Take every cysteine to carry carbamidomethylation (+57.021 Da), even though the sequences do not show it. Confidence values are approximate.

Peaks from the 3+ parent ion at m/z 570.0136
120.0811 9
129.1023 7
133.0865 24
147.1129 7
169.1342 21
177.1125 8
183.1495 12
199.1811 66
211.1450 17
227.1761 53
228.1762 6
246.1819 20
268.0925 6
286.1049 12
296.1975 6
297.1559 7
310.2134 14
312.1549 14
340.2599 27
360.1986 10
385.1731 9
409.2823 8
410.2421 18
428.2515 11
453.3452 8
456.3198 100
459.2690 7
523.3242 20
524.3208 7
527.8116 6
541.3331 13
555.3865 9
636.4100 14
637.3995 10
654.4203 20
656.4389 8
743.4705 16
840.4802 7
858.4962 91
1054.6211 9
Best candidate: LLIISNPVN(+0.98)STVPIVK (0.99)
PTMs: deamidation on N9
Monoisotopic mass: 1707.0182 Da
Error: +0.4 ppm
Intensity explained: 75%
Backbone bonds with an ion: 11 of 15
Source protein: Malate dehydrogenase (FUG_LOCUS477691, A0A2H3HBP4)
Protein positions: 133-148
Order taken from the database: S5-N6, P7-V8, P13-I14
Matched peaks: 147.1129 [y1], 246.1819 [y2], 456.3198 [y4], 555.3865 [y5], 656.4389 [y6], 743.4705 [y7], 858.4962 [y8], 1054.6211 [y10], 527.8116 [y10++], 227.1761 [b2], 340.2599 [b3], 453.3452 [b4], 654.4203 [b6], 129.1023 [y1-H2O], 840.4802 [y8-H2O], 636.4100 [b6-H2O], 637.3995 [b6-NH3], 199.1811 [a2], 183.1495 [int(PI-CO)], 211.1450 [int(PI)], 310.2134 [int(VPI)], 312.1549 [int(PVN(+0.98))], 409.2823 [int(VPIV)], 428.2515 [int(IISN)]

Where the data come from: Sampled organism(s): Fusarium graminearum. Proteins were digested with trypsin. Measurements were performed with Q Exactive as the instrument.